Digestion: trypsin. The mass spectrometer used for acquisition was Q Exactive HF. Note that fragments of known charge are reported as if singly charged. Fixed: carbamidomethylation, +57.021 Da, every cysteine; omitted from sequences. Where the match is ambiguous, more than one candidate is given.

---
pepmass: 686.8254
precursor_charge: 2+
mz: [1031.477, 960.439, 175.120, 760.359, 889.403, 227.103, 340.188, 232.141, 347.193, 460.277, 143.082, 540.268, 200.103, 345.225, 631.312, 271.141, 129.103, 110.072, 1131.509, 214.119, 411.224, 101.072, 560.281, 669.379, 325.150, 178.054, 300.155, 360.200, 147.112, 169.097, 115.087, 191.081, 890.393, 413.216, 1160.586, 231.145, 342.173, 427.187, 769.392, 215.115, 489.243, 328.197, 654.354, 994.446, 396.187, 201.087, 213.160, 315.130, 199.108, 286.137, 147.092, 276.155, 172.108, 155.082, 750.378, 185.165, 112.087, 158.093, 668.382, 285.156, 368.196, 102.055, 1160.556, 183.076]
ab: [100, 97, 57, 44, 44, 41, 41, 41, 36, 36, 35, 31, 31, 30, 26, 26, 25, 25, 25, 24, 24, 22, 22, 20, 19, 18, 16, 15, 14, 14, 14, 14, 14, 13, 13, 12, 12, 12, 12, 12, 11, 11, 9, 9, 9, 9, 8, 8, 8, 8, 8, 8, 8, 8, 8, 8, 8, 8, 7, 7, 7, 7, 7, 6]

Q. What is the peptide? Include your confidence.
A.
1. AAAQAAEEAAEQGR	99%

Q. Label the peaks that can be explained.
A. Q immonium at 101.072; E immonium at 102.055; R-NH3 immonium at 112.087; a2 at 115.087; b2 at 143.082; y1-NH3 at 158.093; internal AQ-CO at 172.108; y1 at 175.120; internal AE-H2O at 183.076; internal AQ at 200.103; internal AE at 201.087; b3 at 214.119; y2-NH3 at 215.115; y2 at 232.141; internal AAQ at 271.141; internal EQG at 315.130; b4-NH3 at 325.150; b4 at 342.173; y3 at 360.200; b5-NH3 at 396.187; b5 at 413.216; y4 at 489.243; y5 at 560.281; y6 at 631.312; y7 at 760.359; y8 at 889.403; y9 at 960.439; y10 at 1031.477

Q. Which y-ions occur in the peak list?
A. y1, y2, y3, y4, y5, y6, y7, y8, y9 and y10.

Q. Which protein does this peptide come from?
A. DSBA-like thioredoxin domain protein (SRIMR7_34085, A0ABY3ZBN0), residues 61 to 74.

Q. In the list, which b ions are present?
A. b2, b3, b4 and b5.

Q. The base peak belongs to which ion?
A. The ion y10 accounts for m/z 1031.477: the last 10 residues (AAEEAAEQGR), charge 1+.